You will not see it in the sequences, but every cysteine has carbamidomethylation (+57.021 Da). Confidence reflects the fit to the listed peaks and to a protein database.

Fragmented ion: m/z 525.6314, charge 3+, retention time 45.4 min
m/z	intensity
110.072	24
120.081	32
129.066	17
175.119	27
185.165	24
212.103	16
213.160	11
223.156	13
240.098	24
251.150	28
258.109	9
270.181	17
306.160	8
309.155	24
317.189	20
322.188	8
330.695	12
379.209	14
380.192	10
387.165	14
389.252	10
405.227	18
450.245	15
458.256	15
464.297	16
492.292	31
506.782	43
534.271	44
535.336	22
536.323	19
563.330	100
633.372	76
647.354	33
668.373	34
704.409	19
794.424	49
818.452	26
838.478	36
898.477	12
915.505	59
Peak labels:
* 175.119 = y1 +R
* 389.252 = y3 +TI
* 536.323 = y4 +F
* 633.372 = y5 +P
* 317.189 = y5^2
* 704.409 = y6 +A
* 818.452 = y7 +N
* 915.505 = y8 +P
* 458.256 = y8^2
* 506.782 = y9^2 +P
* 251.150 = b2 +HL
* 322.188 = b3 +A
* 379.209 = b4 +G
* 492.292 = b5 +I
* 563.330 = b6 +A
* 330.695 = b7^2 +P
* 898.477 = y8-NH3
* 223.156 = a2
* 464.297 = a5
* 535.336 = a6
* 129.066 = internal-AG
* 212.103 = internal-PN
* 309.155 = internal-PPN
* 380.192 = internal-APPN
* 110.072 = H immonium
* 120.081 = F immonium
Suggested sequence: HLAGIAPPNAPFTIR
Reliability: very high, 99%
Mods: none
Molecular formula: C73H115N21O18
Explained intensity: 67%
Protein: Secreted protein putative phosphodiesterase domain (FRAAL1171, Q0RRI6)
Position in protein: 70-84
Taxon: Frankia alni
Measured neutral mass: 1573.872 Da
Another precursor seems to contribute: EQFLEVMR [z=2] - b2 258.109, y2 306.160, y3 405.227, y4 534.271, y5 647.354, y6 794.424

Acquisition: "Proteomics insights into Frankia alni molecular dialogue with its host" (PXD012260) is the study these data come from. Organism of origin: Frankia alni ACN14a. Sample details: strain: ACN14a. Protein digestion was performed with trypsin. Instrument of acquisition: Q Exactive.